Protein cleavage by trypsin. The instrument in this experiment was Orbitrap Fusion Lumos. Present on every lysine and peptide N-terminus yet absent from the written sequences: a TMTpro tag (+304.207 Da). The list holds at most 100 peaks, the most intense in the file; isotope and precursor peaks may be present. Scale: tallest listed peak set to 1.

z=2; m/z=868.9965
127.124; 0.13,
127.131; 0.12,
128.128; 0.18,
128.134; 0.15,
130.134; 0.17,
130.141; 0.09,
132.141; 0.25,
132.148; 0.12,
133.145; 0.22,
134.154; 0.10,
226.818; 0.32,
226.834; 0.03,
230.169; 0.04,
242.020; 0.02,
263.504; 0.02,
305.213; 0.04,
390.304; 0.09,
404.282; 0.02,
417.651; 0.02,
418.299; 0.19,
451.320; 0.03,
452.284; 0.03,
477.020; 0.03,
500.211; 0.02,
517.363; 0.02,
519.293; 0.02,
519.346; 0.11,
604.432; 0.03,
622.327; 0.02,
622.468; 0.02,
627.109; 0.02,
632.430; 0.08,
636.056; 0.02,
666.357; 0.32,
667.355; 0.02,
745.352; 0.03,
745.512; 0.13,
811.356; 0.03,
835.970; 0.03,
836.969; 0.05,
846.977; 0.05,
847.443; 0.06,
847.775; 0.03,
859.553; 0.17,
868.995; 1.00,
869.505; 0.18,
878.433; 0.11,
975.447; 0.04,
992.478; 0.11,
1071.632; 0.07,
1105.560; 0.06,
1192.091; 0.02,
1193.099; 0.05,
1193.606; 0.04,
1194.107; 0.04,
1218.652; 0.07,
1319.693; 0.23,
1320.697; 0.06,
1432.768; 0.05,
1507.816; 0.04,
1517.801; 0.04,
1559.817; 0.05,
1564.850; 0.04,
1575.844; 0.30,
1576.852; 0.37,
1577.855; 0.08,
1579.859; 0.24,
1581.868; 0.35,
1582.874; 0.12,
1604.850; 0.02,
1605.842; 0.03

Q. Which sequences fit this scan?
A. LTLINPDFTTAAR
Confidence: secure

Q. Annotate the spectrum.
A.
127.12 reporter ion
127.13 reporter ion
128.13 reporter ion
128.13 reporter ion
130.13 reporter ion
130.14 reporter ion
132.14 reporter ion
132.15 reporter ion
133.15 reporter ion
134.15 reporter ion
305.21 whole tag
390.30 a1
418.30 b1
519.29 y5
519.35 b2
604.43 a3
632.43 b3
666.36 y6
667.36 y6 iso1
745.51 b4
859.55 b5
869.00 precursor++
878.43 y8
975.45 y9-NH3
992.48 y9
1071.63 b7
1105.56 y10
1218.65 y11
1319.69 y12
1320.70 y12 iso1

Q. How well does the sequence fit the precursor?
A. From the calculated m/z, 868.9969, an error of -0.5 ppm follows.